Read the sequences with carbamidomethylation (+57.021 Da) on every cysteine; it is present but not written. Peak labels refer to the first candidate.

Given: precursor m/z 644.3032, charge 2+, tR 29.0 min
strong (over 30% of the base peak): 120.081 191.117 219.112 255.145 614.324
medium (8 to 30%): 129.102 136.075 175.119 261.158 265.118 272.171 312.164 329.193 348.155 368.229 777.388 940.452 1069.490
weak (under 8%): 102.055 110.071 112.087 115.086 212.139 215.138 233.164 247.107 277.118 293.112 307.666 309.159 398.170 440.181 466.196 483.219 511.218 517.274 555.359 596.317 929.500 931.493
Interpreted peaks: y1 +R = 175.12 | y3 +PG = 329.19 | y5 +ST = 517.27 | y6 +P = 614.32 | y6(2+) = 307.67 | y7 +Y = 777.39 | y8 +Y = 940.45 | y9 +E = 1069.49 | b2 +AF = 219.11 | b3 +E = 348.16 | b4 +Y = 511.22 | y3-17 = 312.16 | y6-18 = 596.32 | a2 = 191.12 | a4 = 483.22 | EY-28 internal = 265.12 | FE internal = 277.12 | EY internal = 293.11 | FEY internal = 440.18 | Imm-E = 102.06 | Imm-R-17 = 112.09 | Imm-F = 120.08 | Imm-Y = 136.08
Likeliest peptide: AFEYYPSTPGR (very strong)
Molecular formula: C60H82N14O18
Matched intensity: 75%
Bond coverage: 7 of 10
Protein match: Filamin-B (FLNB, O75369)
Location: 512-522
Taxon: Homo sapiens
Measured neutral mass: 1286.592 Da

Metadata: Species of origin: Homo sapiens. Sample conditions: run type: fraction series; strain: MHCC97H; material: cells; health: hepatocellular carcinoma; method: Q Exactive, data-dependent LC-MS/MS. Fragment ions were generated by HCD.